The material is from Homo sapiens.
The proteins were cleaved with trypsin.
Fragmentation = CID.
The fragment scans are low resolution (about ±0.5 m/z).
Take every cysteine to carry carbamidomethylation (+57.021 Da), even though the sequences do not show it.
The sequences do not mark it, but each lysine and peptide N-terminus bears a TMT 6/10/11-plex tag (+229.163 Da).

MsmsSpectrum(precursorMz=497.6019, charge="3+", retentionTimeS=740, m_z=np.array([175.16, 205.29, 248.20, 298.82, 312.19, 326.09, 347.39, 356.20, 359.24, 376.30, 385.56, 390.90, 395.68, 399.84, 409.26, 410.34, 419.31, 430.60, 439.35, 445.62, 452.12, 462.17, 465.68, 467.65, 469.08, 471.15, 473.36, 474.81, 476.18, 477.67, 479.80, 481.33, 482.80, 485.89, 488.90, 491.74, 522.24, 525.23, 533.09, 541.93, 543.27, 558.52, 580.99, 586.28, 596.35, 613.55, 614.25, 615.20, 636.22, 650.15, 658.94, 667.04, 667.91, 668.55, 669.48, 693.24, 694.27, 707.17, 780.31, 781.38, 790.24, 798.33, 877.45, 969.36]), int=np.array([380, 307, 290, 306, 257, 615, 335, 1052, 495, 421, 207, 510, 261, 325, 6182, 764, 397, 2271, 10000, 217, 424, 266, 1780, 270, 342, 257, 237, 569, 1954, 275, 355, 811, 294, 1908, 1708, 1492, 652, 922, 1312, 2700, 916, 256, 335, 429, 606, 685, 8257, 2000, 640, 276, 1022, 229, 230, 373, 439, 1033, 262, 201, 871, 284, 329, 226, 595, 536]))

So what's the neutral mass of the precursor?
1489.784 Da [(m/z − 1.00728) × 3].

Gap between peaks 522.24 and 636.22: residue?
With a residue mass of 114.04, asparagine (N) matches the gap of 113.98.

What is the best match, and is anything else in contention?
EPSAPSGNLPHR
Assignment confidence: almost certain

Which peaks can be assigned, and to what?
y1+ at 175.16 | y2+ at 312.19 | b5++ at 356.20 | b1+ at 359.24 | y3+ at 409.26 | y3+ isotope at 410.34 | y8-NH3++ or y8-H2O++ at 430.60 | y8++ at 439.35 | y9-H2O++ at 465.68 | y9++ at 474.81 | b8-H2O++ at 476.18 | precursor-H2O+++ at 491.74 | y4+ at 522.24 | b3-H2O+ at 525.23 | b9++ at 541.93 | b3+ at 543.27 | b4+ at 614.25 | b4+ isotope at 615.20 | y5+ at 636.22 | b11++ at 658.94 | y6+ at 693.24 | y6+ isotope at 694.27 | y7+ at 780.31 | y7+ isotope at 781.38 | b6+ at 798.33 | y8+ at 877.45 | b8+ at 969.36

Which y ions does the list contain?
y1, y2, y3, y4, y5, y6, y7, y8 and y9.